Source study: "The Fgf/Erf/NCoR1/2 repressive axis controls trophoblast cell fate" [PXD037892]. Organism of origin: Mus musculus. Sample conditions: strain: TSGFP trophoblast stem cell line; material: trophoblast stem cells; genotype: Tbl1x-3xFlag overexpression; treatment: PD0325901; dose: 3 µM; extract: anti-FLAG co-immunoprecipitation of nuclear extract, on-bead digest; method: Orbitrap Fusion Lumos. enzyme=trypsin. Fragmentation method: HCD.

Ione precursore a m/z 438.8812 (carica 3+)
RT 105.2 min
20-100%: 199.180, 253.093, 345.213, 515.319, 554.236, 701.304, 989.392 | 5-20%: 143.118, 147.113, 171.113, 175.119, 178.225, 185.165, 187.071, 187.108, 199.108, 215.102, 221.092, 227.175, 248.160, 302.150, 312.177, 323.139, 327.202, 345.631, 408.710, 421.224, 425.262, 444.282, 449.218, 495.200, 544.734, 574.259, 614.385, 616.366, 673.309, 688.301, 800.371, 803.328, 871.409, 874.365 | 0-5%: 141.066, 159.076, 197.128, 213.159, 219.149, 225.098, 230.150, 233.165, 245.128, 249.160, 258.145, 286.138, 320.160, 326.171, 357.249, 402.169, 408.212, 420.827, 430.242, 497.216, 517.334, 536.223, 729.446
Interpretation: LLVDADNC(mmts)LHR
Chance of being right: 0.99
Mods: methylthio (MMTS) blocking on C8 | Monoisotopic mass: 1313.6220 Da | Mass error: -0.2 ppm | Cleavages seen: 9 of 10 | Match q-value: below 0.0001 | Protein: Constitutive coactivator of PPAR-gamma-like protein 1 (FAM120A, Q6A0A9) | Location: 46-56 | Taxon: Mus musculus | Observed mass: 1313.622 Da | Residues the ladder does not order: none
Ion assignments: y1 at 175.119, a2 at 199.180, b2 at 227.175, int VDA at 286.138, y2 at 312.177, y6++ at 402.169, y3 at 425.262, y8++ at 495.200, y9-NH3++ at 536.223, y9++ at 544.734, y4 at 574.259, y5 at 688.301, y6 at 803.328, y7 at 874.365, y8 at 989.392
Probable co-eluting peptide: DHPFGFVAVPTK [z=3] - y1 at 147.113, y2 at 248.160, b2 at 253.093, y3 at 345.213, y4 at 444.282, b4 at 497.216, y5 at 515.319, b5 at 554.236, y6 at 614.385, b6 at 701.304, b7 at 800.371, b8 at 871.409